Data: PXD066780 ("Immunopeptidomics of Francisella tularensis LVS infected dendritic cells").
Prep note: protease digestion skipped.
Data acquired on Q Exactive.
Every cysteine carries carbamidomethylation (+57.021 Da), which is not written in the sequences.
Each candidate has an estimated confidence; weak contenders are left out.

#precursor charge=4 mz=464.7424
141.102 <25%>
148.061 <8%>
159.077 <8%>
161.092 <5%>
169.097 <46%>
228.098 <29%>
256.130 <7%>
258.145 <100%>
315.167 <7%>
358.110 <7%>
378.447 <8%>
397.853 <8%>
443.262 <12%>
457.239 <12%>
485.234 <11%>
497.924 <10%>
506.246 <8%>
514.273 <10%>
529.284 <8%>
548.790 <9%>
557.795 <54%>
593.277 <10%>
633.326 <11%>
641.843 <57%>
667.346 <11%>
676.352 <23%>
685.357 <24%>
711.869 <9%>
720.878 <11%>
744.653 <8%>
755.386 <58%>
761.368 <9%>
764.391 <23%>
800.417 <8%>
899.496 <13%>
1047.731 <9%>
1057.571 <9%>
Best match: KADKADKAAASGPASASAPAA (99%)
PTMs: none; Mass error: -1.6 ppm; Matched intensity: 79%; Cleavages seen: 11 of 20; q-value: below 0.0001; From protein: Integral membrane protein 2C (Itm2c, Q91VK4)
Fragment matches: 161.092 y2; 258.145 y3; 315.167 b3; 443.262 b4; 899.496 b9; 1057.571 b11; 529.284 b11^2; 557.795 b12^2; 641.843 b14^2; 685.357 b15^2; 457.239 b15^3; 720.878 b16^2; 764.391 b17^2; 548.790 b12-18^2; 633.326 b14-17^2; 676.352 b15-18^2; 711.869 b16-18^2; 755.386 b17-18^2; 141.102 internal PA-28; 159.077 internal AS; 169.097 internal PA; 256.130 internal PAS; 485.234 internal PASASA